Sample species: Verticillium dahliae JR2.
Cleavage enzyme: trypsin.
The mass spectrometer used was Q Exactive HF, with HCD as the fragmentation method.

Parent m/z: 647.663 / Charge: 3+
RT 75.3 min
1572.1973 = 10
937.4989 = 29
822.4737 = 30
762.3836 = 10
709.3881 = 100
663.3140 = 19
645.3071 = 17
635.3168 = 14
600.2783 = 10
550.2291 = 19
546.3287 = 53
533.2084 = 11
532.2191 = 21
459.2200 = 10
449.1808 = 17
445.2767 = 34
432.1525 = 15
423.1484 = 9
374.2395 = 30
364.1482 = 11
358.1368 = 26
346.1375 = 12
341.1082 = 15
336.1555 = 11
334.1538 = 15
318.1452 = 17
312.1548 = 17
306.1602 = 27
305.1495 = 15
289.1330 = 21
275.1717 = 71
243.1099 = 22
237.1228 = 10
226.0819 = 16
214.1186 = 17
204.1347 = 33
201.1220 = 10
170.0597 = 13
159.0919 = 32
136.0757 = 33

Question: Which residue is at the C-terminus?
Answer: Lysine, symbol K.

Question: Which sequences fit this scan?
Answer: WFDTIVNQDIYTAVAGK
Match probability: 0.99

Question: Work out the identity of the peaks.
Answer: y2 at 204.1347 | y3 at 275.1717 | y4 at 374.2395 | y5 at 445.2767 | y6 at 546.3287 | y7 at 709.3881 | y8 at 822.4737 | y9 at 937.4989 | b2 at 334.1538 | b3 at 449.1808 | b4 at 550.2291 | b5 at 663.3140 | b6 at 762.3836 | b4-H2O at 532.2191 | b5-H2O at 645.3071 | a2 at 306.1602 | a5 at 635.3168 | internal VN at 214.1186 | internal NQ at 243.1099 | internal YTA-H2O at 318.1452 | internal YTA at 336.1555 | internal FDT-H2O at 346.1375 | internal NQD at 358.1368 | internal FDT at 364.1482 | Y immonium at 136.0757 | W immonium at 159.0919